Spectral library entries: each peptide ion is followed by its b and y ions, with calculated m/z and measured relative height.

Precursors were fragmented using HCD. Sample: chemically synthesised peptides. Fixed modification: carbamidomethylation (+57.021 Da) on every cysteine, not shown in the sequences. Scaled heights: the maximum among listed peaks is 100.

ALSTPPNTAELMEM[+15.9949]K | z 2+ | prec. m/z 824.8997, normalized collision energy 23
{1464.671, 1} "y13"
{1377.639, 1} "y12"
{1276.591, 32} "y11"
{1179.538, 6} "y10"
{982.484, 1} "b10"
{867.395, 1} "y7"
{789.381, 2} "y14++"
{732.839, 11} "y13++"
{689.323, 14} "y12++"
{667.315, 2} "y5"
{638.799, 100} "y11++"
{554.231, 1} "y4"
{423.191, 1} "y3"
{373.208, 6} "b4"
{294.148, 1} "y2"
{272.160, 2} "b3"
{185.128, 6} "b2"
{147.113, 2} "y1"

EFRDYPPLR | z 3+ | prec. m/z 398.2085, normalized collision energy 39
{760.399, 1} "y6"
{711.310, 6} "b5"
{645.372, 2} "y5"
{548.246, 41} "b4"
{482.309, 26} "y4"
{433.219, 7} "b3"
{385.256, 100} "y3"
{288.203, 12} "y2"
{277.118, 1} "b2"
{241.658, 6} "y4++"
{193.132, 3} "y3++"
{175.119, 69} "y1"

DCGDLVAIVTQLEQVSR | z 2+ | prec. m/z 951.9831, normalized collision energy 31
{1627.901, 4} "y15"
{1455.853, 5} "y13"
{1342.769, 35} "y12"
{1243.700, 100} "y11"
{1172.663, 44} "y10"
{1059.579, 73} "y9"
{960.511, 50} "y8"
{943.455, 4} "b9"
{859.463, 12} "y7"
{844.387, 7} "b8"
{731.405, 8} "y6"
{660.266, 18} "b6"
{618.321, 10} "y5"
{561.197, 26} "b5"
{489.278, 11} "y4"
{448.113, 33} "b4"
{361.219, 8} "y3"
{333.086, 19} "b3"
{276.065, 13} "b2"
{262.151, 9} "y2"
{175.119, 7} "y1"

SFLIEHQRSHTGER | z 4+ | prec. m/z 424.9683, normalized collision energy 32
{731.879, 4} "y12++"
{727.377, 1} "b6"
{686.322, 5} "y6"
{675.337, 40} "y11++"
{618.795, 100} "y10++"
{618.318, 1} "b10++"
{599.290, 5} "y5"
{554.274, 58} "y9++"
{537.278, 4} "y13+++"
{488.255, 25} "y12+++"
{485.744, 23} "y8++"
{462.231, 13} "y4"
{450.560, 29} "y11+++"
{446.230, 2} "b11+++"
{421.715, 6} "y7++"
{412.866, 10} "y10+++"
{369.852, 21} "y9+++"
{361.183, 7} "y3"
{348.192, 2} "b3"
{343.664, 1} "y6++"
{324.165, 1} "y8+++"
{304.162, 1} "y2"
{300.148, 2} "y5++"
{235.108, 15} "b2"
{181.095, 1} "y3++"
{175.119, 16} "y1"

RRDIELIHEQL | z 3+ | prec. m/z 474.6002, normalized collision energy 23
{994.557, 4} "y8"
{896.531, 2} "b7"
{645.849, 13} "b10++"
{639.346, 1} "y5"
{633.346, 1} "y10++"
{581.820, 100} "b9++"
{526.262, 4} "y4"
{517.299, 83} "b8++"
{448.769, 15} "b7++"
{428.236, 1} "b3"
{392.227, 2} "b6++"
{389.203, 6} "y3"
{335.685, 5} "b5++"
{271.164, 1} "b4++"
{260.160, 17} "y2"
{214.622, 21} "b3++"
{157.108, 1} "b2++"
{132.102, 7} "y1"

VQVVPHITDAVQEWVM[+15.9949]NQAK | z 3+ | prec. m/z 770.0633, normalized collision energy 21
{1416.748, 18} "b13"
{1287.706, 12} "b12"
{1159.647, 37} "b11"
{1149.536, 24} "y9"
{1081.539, 18} "b19++"
{1060.579, 19} "b10"
{1046.020, 100} "b18++"
{1021.477, 63} "y8"
{991.494, 28} "y17++"
{981.991, 16} "b17++"
{941.959, 13} "y16++"
{924.969, 8} "b16++"
{893.433, 30} "y15++"
{892.435, 93} "y7"
{851.452, 17} "b15++"
{801.917, 30} "b14++"
{717.838, 6} "y12++"
{708.878, 61} "b13++"
{706.355, 81} "y6"
{644.356, 44} "b12++"
{624.806, 7} "y10++"
{607.287, 70} "y5"
{580.327, 22} "b11++"
{575.271, 53} "y9++"
{530.793, 20} "b10++"
{511.242, 18} "y8++"
{460.251, 30} "y4"
{446.721, 36} "y7++"
{353.681, 12} "y6++"
{346.208, 6} "y3"
{327.203, 11} "b3"
{228.134, 16} "b2"
{218.150, 23} "y2"
{147.113, 25} "y1"

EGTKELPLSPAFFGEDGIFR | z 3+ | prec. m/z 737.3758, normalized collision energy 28
{1342.643, 4} "y12"
{1270.668, 6} "b12"
{1255.611, 20} "y11"
{1158.558, 14} "y10"
{1123.599, 16} "b11"
{1087.521, 37} "y9"
{955.509, 49} "b9"
{940.452, 68} "y8"
{868.477, 19} "b8"
{793.384, 100} "y7"
{776.893, 2} "y14++"
{755.393, 3} "b7"
{737.882, 6} "b14++"
{736.362, 14} "y6"
{709.372, 3} "b13++"
{671.825, 10} "y12++"
{658.341, 24} "b6"
{635.838, 6} "b12++"
{628.309, 62} "y11++"
{607.320, 15} "y5"
{562.303, 17} "b11++"
{545.257, 4} "b5"
{544.264, 6} "y9++"
{526.785, 9} "b10++"
{492.293, 19} "y4"
{478.258, 5} "b9++"
{470.730, 11} "y8++"
{416.214, 1} "b4"
{378.200, 4} "b7++"
{322.187, 7} "y2"
{187.071, 1} "b2"
{175.119, 5} "y1"

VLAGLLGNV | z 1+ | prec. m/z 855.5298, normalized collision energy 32
{756.461, 2} "y8"
{738.451, 5} "b8"
{643.377, 7} "y7"
{624.408, 7} "b7"
{572.340, 4} "y6"
{567.386, 19} "b6"
{515.319, 5} "y5"
{454.302, 100} "b5"
{402.235, 21} "y4"
{341.218, 95} "b4"
{289.151, 11} "y3"
{284.197, 25} "b3"
{232.129, 14} "y2"
{213.160, 23} "b2"
{118.086, 1} "y1"

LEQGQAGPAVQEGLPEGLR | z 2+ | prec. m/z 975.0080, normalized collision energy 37
{1578.823, 17} "y16"
{1393.743, 60} "y14"
{1322.706, 100} "y13"
{1265.685, 69} "y12"
{1168.632, 9} "y11"
{1097.595, 27} "y10"
{998.527, 38} "y9"
{870.468, 27} "y8"
{741.425, 52} "y7"
{684.404, 5} "y6"
{571.320, 95} "y5"
{474.267, 5} "y4"
{428.214, 9} "b4"
{371.193, 10} "b3"
{345.224, 34} "y3"
{288.203, 6} "y2"
{243.134, 21} "b2"
{175.119, 41} "y1"

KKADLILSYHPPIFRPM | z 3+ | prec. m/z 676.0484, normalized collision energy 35
{1357.708, 2} "y11"
{1244.625, 5} "y10"
{1169.668, 6} "b10"
{1157.592, 3} "y9"
{1032.609, 9} "b9"
{994.529, 9} "y8"
{949.521, 5} "y16++"
{885.474, 12} "y15++"
{869.545, 3} "b8"
{857.470, 100} "y7"
{849.955, 3} "y14++"
{792.442, 3} "y13++"
{782.513, 3} "b7"
{760.417, 48} "y6"
{735.900, 3} "y12++"
{679.358, 5} "y11++"
{669.429, 6} "b6"
{663.365, 9} "y5"
{633.864, 1} "b11++"
{622.816, 3} "y10++"
{585.338, 7} "b10++"
{579.300, 1} "y9++"
{556.345, 4} "b5"
{550.281, 15} "y4"
{497.768, 8} "y8++"
{443.261, 4} "b4"
{435.276, 1} "b8++"
{429.239, 85} "y7++"
{403.212, 3} "y3"
{380.712, 32} "y6++"
{335.218, 1} "b6++"
{328.234, 3} "b3"
{257.197, 12} "b2"
{247.111, 10} "y2"
{150.058, 4} "y1"
{129.102, 84} "b2++"

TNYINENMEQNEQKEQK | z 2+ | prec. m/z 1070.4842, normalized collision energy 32
{1761.807, 6} "y14"
{1648.723, 27} "y13"
{1534.680, 9} "y12"
{1405.638, 26} "y11"
{1291.595, 10} "y10"
{1160.554, 17} "y9"
{1031.512, 11} "y8"
{962.939, 16} "y15++"
{903.453, 14} "y7"
{881.407, 15} "y14++"
{824.865, 7} "y13++"
{789.410, 9} "y6"
{735.331, 11} "b6"
{660.367, 9} "y5"
{532.309, 15} "y4"
{492.245, 11} "b4"
{404.214, 12} "y3"
{379.161, 81} "b3"
{275.171, 15} "y2"
{216.098, 100} "b2"
{147.113, 6} "y1"

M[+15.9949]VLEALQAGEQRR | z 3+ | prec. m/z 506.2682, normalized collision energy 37
{1028.560, 2} "y9"
{957.522, 2} "y8"
{872.455, 2} "b8"
{844.438, 4} "y7"
{801.417, 1} "b7"
{716.380, 6} "y6"
{685.381, 17} "y12++"
{645.343, 7} "y5"
{635.847, 100} "y11++"
{588.321, 1} "y4"
{579.305, 63} "y10++"
{560.275, 3} "b5"
{514.783, 52} "y9++"
{489.238, 2} "b4"
{479.265, 17} "y8++"
{459.279, 6} "y3"
{422.723, 8} "y7++"
{360.195, 8} "b3"
{358.694, 4} "y6++"
{331.220, 1} "y2"
{323.175, 2} "y5++"
{294.664, 1} "y4++"
{247.111, 13} "b2"
{230.143, 5} "y3++"
{175.119, 20} "y1"

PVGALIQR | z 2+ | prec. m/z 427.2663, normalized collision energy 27
{756.473, 28} "y7"
{657.404, 100} "y6"
{600.383, 4} "y5"
{529.346, 6} "y4"
{416.262, 6} "y3"
{325.187, 4} "b4"
{254.150, 7} "b3"
{197.128, 25} "b2"
{175.119, 11} "y1"